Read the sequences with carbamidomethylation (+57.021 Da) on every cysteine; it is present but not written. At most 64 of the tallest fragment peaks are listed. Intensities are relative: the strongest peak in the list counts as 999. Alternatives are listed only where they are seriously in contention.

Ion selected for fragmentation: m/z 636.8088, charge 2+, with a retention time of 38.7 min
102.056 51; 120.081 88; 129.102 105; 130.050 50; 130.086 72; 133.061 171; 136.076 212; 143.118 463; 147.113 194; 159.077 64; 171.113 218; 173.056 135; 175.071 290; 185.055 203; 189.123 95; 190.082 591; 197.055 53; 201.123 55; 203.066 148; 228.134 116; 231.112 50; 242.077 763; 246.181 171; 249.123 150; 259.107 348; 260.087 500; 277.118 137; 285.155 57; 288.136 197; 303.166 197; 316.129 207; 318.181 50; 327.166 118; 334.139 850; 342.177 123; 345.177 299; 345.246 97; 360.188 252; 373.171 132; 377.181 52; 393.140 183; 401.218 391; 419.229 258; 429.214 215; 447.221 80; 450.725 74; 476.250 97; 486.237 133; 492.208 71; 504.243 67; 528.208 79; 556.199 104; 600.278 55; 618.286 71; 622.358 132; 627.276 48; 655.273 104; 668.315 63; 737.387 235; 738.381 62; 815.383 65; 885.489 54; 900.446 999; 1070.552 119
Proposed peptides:
1. DSGIYDNYVVK, probability 99%
Modifications: none | Precursor error: -0.3 ppm | Share of listed intensity explained: 53% | Cleavages seen: 8 of 10 | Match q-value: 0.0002 | Protein match: Chaperonin (PSYICH_LOCUS12621, A0A9P0D070) | Neutral mass: 1271.603 Da
Fragment assignments:
102.056 51 = n/a; 120.081 88 = n/a; 129.102 105 = y1-H2O; 130.050 50 = n/a; 130.086 72 = y1-NH3; 133.061 171 = n/a; 136.076 212 = immonium Y; 143.118 463 = int GI-CO; 147.113 194 = y1; 159.077 64 = n/a; 171.113 218 = int GI; 173.056 135 = n/a; 175.071 290 = a2; 185.055 203 = b2-H2O; 189.123 95 = n/a; 190.082 591 = n/a; 197.055 53 = n/a; 201.123 55 = n/a; 203.066 148 = b2; 228.134 116 = n/a; 231.112 50 = n/a; 242.077 763 = b3-H2O; 246.181 171 = y2; 249.123 150 = n/a; 259.107 348 = n/a; 260.087 500 = b3; 277.118 137 = n/a; 285.155 57 = n/a; 288.136 197 = n/a; 303.166 197 = y5-NH3²⁺; 316.129 207 = n/a; 318.181 50 = n/a; 327.166 118 = n/a; 334.139 850 = n/a; 342.177 123 = n/a; 345.177 299 = a4; 345.246 97 = y3; 360.188 252 = y6-H2O²⁺; 373.171 132 = b4; 377.181 52 = int NYV; 393.140 183 = int YDN; 401.218 391 = n/a; 419.229 258 = n/a; 429.214 215 = n/a; 447.221 80 = n/a; 450.725 74 = y7²⁺; 476.250 97 = int NYVV; 486.237 133 = n/a; 492.208 71 = int DNYV; 504.243 67 = n/a; 528.208 79 = n/a; 556.199 104 = n/a; 600.278 55 = n/a; 618.286 71 = n/a; 622.358 132 = y5; 627.276 48 = n/a; 655.273 104 = n/a; 668.315 63 = n/a; 737.387 235 = y6; 738.381 62 = n/a; 815.383 65 = n/a; 885.489 54 = n/a; 900.446 999 = y7; 1070.552 119 = y9

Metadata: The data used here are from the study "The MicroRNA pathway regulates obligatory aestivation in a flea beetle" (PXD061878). Source organism: Psylliodes chrysocephalus. The sample was digested using trypsin. Fragmentation by HCD; spectra measured on Q Exactive.